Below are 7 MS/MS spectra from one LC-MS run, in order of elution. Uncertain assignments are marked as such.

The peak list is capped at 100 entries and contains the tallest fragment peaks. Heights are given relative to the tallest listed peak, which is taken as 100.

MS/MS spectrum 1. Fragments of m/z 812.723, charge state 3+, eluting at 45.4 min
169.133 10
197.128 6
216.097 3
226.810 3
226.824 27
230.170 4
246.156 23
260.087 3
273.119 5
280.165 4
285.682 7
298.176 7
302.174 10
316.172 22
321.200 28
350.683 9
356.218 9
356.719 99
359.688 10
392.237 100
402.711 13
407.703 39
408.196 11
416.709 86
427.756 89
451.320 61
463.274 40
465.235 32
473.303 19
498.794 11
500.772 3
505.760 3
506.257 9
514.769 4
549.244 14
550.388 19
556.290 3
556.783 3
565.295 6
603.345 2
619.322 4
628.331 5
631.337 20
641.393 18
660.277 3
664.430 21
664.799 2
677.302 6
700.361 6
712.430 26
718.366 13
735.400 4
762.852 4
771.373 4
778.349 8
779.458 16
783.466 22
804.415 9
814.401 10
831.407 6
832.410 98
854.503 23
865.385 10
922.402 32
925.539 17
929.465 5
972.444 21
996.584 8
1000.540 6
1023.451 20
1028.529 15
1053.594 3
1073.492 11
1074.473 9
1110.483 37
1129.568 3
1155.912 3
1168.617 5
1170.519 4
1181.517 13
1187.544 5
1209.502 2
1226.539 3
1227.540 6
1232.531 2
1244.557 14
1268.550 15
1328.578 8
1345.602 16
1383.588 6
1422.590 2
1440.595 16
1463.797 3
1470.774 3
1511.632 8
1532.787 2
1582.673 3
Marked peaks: 246.156 [y2], 549.244 [y5], 677.302 [y6], 778.349 [y7], 865.385 [y8], 922.402 [y9], 1023.451 [y10], 1110.483 [y11], 1181.517 [y12], 1268.550 [y13], 1383.588 [y14], 1440.595 [y15], 1511.632 [y16], 1582.673 [y17], 473.303 [b2], 641.393 [b4], 712.430 [b5], 783.466 [b6], 854.503 [b7], 925.539 [b8], 996.584 [b9], 1053.594 [b10], 1168.617 [b11], 660.277 [y6-NH3], 1422.590 [y15-H2O], 260.087 [int(GDS)]
Best hit: [TMTpro]-PAPAAAAAAGDSASTGSTQGMDAR - probable, 90%
Bond coverage: 18 of 23 | Protein match: Flp pilus assembly protein TadA (TadA, Q6MRH3) | Protein positions: 260-283 | Observed mass: 2435.147 Da

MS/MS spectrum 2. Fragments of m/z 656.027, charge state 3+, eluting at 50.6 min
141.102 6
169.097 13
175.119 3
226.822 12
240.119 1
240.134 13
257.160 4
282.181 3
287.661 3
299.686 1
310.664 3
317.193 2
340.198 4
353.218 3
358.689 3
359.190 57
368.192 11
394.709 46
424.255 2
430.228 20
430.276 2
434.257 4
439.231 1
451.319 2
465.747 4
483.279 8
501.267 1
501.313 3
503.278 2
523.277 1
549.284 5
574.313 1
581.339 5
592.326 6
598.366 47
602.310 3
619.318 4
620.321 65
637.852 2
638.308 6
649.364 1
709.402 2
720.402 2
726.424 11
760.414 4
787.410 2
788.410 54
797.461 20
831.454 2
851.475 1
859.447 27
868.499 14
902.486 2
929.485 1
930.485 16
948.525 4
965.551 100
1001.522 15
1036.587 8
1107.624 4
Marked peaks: 175.119 [y1], 317.193 [y3], 430.276 [y4], 501.313 [y5], 598.366 [y6], 299.686 [y6++], 726.424 [y7], 797.461 [y8], 868.499 [y9], 965.551 [y10], 483.279 [y10++], 1036.587 [y11], 1107.624 [y12], 709.402 [y16++], 434.257 [b1], 549.284 [b2], 620.321 [b3], 788.410 [b5], 859.447 [b6], 930.485 [b7], 1001.522 [b8], 581.339 [y6-NH3], 851.475 [y9-NH3], 948.525 [y10-NH3], 602.310 [b3-H2O], 592.326 [a3], 760.414 [a5], 831.454 [a6], 902.486 [a7], 141.102 [int(AP-CO)], 169.097 [int(AP)], 240.134 [int(APA)], 282.181 [int(PAL)], 353.218 [int(PALA)], 368.192 [int(PAAQ)], 424.255 [int(PALAA)]
Best hit: [TMTpro]-ES[Formyl]APAAAAPAAQPALAAR - probable, 85%
Bond coverage: 15 of 17 | Observed mass: 1965.059 Da

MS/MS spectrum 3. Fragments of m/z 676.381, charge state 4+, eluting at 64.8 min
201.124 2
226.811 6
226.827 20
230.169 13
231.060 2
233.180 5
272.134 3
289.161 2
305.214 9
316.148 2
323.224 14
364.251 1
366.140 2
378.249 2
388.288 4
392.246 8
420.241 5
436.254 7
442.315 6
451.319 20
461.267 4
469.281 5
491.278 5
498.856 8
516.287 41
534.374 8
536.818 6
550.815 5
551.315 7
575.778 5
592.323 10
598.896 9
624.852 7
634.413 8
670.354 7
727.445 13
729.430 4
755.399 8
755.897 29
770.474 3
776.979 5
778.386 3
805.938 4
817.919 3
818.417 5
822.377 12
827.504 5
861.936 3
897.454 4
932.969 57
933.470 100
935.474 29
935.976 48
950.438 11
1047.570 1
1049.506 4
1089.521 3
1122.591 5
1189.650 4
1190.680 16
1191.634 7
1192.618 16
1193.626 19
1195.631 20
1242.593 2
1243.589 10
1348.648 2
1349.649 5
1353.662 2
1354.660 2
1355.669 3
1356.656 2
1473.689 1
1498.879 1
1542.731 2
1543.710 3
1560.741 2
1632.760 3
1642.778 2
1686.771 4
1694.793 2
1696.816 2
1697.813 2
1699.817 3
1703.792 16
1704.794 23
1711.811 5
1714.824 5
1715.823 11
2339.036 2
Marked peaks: 451.319 [y1], 442.315 [y2++], 498.856 [y3++], 534.374 [y4++], 598.896 [y5++], 634.413 [y6++], 727.445 [y8++], 776.979 [y9++], 827.504 [y10++], 420.241 [b1], 491.278 [b2], 592.323 [b3], 822.377 [b5], 950.438 [b6], 1049.506 [b7], 392.246 [a1], 305.214 [tag ion]
Best hit: [TMTpro]-DATN[Deamidated]DQVTVDAAEAIK[TMTpro]K[TMTpro] - probable, 95%
Bond coverage: 14 of 16 | Protein match: Isocitrate dehydrogenase [NADP] (icdA, Q6MH39) | Protein positions: 50-66 | Observed mass: 2701.495 Da

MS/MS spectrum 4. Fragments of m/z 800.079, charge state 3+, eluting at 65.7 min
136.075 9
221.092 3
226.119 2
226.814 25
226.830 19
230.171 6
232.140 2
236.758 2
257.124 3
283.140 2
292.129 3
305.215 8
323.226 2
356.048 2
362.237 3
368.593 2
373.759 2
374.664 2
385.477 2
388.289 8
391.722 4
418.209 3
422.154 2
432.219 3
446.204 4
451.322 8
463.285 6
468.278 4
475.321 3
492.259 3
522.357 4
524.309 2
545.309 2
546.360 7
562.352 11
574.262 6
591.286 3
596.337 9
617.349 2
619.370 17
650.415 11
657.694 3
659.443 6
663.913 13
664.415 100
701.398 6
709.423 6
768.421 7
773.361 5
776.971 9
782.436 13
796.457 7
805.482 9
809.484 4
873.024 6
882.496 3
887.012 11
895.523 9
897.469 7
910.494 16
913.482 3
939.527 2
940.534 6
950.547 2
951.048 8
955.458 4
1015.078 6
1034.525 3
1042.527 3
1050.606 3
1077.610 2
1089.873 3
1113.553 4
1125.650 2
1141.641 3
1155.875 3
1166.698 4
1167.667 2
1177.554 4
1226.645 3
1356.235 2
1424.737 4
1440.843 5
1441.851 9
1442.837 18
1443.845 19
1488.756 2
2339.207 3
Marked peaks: 432.219 [y3], 545.309 [y4], 701.398 [y6], 1177.554 [y10], 1488.756 [y13], 463.285 [b2], 562.352 [b3], 619.370 [b4], 782.436 [b5], 910.494 [b6], 1113.553 [y10-CH4SO], 1226.645 [y11-CH4SO], 1424.737 [y13-CH4SO], 882.496 [a6], 136.075 [immonium Y], 305.215 [tag ion]
Best hit: [TMTpro]-SAVGYQPTLAEEM[Oxidation]GVLQER - probable, 90%
Bond coverage: 9 of 18 | Observed mass: 2397.215 Da

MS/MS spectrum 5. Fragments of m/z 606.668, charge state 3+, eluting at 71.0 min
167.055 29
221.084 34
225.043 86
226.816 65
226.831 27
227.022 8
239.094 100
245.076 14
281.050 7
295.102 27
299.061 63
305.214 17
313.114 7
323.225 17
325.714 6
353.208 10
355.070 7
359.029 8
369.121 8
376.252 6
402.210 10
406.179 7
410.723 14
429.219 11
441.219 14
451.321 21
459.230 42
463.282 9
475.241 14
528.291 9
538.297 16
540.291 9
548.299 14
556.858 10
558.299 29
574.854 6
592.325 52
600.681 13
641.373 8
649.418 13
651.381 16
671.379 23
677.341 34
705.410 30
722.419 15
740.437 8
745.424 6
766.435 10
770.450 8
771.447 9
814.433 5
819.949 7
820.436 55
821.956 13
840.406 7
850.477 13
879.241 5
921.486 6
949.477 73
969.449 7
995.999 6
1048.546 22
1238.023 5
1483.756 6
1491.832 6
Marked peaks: 402.210 [y4], 459.230 [y5], 558.299 [y6], 671.379 [y7], 770.450 [y8], 376.252 [b1], 463.282 [b2], 592.325 [b3], 705.410 [b4], 820.436 [b5], 949.477 [b6], 1048.546 [b7], 441.219 [y5-H2O], 540.291 [y6-H2O], 921.486 [a6], 305.214 [tag ion]
Best hit: [TMTpro]-ASEIDEVVLVGGST[Dehydrated]R - uncertain, 50%; else [TMTpro]-ASEIDEVVLVGGS[Dehydrated]TR - uncertain, 40%
Protein match: Chaperone protein DnaK (dnaK, Q6MNF8) | Protein positions: 323-337 | Observed mass: 1816.982 Da

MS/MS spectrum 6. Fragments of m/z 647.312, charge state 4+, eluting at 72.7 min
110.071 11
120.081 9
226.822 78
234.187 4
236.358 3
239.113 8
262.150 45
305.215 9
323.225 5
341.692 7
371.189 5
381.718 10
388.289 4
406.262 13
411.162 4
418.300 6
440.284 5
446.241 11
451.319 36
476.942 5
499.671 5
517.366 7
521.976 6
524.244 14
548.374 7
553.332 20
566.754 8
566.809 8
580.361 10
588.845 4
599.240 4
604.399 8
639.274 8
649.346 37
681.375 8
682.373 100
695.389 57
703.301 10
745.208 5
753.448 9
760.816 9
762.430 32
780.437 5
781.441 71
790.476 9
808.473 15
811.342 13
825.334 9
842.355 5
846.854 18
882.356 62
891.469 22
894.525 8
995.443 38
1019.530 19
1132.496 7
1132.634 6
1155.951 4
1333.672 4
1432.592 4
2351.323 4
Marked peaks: 262.150 [y2], 524.244 [y4], 639.274 [y5], 825.334 [y7], 882.356 [y8], 995.443 [y9], 1132.496 [y10], 566.754 [y10++], 703.301 [y13++], 760.816 [y14++], 811.342 [y15++], 846.854 [y16++], 406.262 [b1], 553.332 [b2], 682.373 [b3], 781.441 [b4], 894.525 [b5], 753.448 [a4], 239.113 [int(TH)], 411.162 [int(GDTH)], 110.071 [immonium H], 120.081 [immonium F], 305.215 [tag ion]
Best hit: [TMTpro]-TFEVLATN[Deamidated]GDTHLGGEDFDSR - secure, 98%
Bond coverage: 15 of 20 | Observed mass: 2585.219 Da

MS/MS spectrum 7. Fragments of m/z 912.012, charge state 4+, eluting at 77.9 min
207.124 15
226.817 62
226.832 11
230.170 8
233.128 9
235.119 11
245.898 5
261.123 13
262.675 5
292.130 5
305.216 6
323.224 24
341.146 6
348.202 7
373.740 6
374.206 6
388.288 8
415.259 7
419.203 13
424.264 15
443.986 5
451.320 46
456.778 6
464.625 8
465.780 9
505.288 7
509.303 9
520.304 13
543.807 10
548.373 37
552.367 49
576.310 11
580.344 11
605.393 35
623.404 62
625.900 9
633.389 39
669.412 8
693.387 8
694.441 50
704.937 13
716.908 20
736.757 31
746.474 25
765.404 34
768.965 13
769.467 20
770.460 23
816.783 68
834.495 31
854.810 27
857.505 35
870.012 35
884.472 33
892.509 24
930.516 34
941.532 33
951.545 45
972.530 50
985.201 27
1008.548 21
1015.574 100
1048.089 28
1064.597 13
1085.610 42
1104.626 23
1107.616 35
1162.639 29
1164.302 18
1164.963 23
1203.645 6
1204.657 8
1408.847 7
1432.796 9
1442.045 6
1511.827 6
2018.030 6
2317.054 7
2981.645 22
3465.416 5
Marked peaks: 451.320 [y1], 548.373 [y2], 605.393 [y3], 892.509 [y6], 1064.597 [y8], 625.900 [b6++], 669.412 [b7++], 1408.847 [b8], 704.937 [b8++], 768.965 [b9++], 941.532 [b12++], 1048.089 [b14++], 1104.626 [b15++], 580.344 [y9-H2O++], 1511.827 [b23-H2O++], 305.216 [tag ion], 769.467 [b9++ isotope]
Best hit: [TMTpro]-AK[TMTpro]IELSSAQQ[Deamidated]TDVNLPYITADATGPK[TMTpro] - uncertain, 55%; else [TMTpro]-AK[TMTpro]IELSSAQ[Deamidated]QTDVNLPYITADATGPK[TMTpro] - outside chance, 15%; else [TMTpro]-AK[TMTpro]IELSSAQQTDVN[Deamidated]LPYITADATGPK[TMTpro] - outside chance, 15%
Observed mass: 3644.019 Da

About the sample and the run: Proteins were cut into peptides with trypsin. The measurements were made on Orbitrap Fusion Lumos.